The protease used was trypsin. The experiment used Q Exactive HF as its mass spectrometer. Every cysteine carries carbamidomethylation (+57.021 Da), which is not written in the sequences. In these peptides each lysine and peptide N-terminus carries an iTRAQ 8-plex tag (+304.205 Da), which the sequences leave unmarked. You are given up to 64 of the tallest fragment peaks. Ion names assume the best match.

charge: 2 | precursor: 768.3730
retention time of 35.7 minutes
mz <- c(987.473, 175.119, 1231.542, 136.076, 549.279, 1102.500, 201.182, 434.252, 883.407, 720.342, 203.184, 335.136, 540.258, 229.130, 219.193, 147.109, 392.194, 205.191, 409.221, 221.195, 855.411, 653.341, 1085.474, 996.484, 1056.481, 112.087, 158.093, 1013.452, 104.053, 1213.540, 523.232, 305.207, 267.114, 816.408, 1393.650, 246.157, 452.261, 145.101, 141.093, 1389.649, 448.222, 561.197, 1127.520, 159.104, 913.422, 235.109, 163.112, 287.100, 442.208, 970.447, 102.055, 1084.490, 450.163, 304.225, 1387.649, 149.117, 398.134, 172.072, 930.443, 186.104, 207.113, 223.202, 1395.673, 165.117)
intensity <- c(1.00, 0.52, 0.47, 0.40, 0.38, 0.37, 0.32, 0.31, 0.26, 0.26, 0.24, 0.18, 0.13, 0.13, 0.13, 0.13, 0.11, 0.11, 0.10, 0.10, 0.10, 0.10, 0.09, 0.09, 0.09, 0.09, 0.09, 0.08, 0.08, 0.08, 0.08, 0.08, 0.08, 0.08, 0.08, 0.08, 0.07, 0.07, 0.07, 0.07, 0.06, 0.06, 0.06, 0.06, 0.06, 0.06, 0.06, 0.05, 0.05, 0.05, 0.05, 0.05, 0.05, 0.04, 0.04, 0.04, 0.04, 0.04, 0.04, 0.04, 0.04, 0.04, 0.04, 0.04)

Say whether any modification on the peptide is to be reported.
Yes, it is modified: deamidation on N2.

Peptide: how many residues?
The peptide has 10 residues.

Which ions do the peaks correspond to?
y1 (175.12), y2 (246.16), y3 (409.22), y4 (540.26), y5 (653.34), y6 (816.41), y7 (930.44), y8 (987.47), y9 (1102.50), b1 (434.25), b2 (549.28), b4 (720.34), b5 (883.41), b6 (996.48), b7 (1127.52), y1-17 (158.09), y2-17 (229.13), y3-17 (392.19), y4-17 (523.23), y7-17 (913.42), y8-17 (970.45), y9-17 (1085.47), a5 (855.41), int(GN) (172.07), int(YA-28) (207.11), int(YA) (235.11), int(N(deam)GN) (287.10), int(GNY) (335.14), int(N(deam)GNY) (450.16), imm. E (102.06), imm. M (104.05), imm. R-17 (112.09), imm. Y (136.08)

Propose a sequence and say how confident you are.
* EN(deam)GNYIMYAR | almost certain, 99%

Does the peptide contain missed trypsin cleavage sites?
None were missed.